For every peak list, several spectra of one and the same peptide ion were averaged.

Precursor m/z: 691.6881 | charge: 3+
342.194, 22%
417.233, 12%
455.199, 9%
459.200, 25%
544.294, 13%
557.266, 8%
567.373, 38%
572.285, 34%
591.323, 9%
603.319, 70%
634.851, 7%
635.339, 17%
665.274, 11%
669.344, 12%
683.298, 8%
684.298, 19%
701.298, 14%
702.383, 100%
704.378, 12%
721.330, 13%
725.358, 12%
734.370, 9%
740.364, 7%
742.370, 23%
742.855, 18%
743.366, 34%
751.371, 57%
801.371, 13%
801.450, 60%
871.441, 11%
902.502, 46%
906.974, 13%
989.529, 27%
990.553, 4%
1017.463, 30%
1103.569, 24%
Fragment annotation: 417.233 is y3, 603.319 is y4, 702.383 is y5, 801.450 is y6, 902.502 is y7, 989.529 is y8, 1103.569 is y9, 751.371 is y13^2+, 459.200 is b4, 572.285 is b5, 669.344 is b6, 740.364 is b7, 742.370 is y13-H2O^2+, 742.855 is y13-NH3^2+, 544.294 is a5, 342.194 is internal VEI
Candidate peptides:
1. ETVEIPATENSTVVWELR | 0.99
PTMs: none; Bond coverage: 11 of 17; Order not fixed by the main ion series: E1-E4, T8-E9, E16-R18

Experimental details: Sample species: Zea mays. The fragments were produced by CID.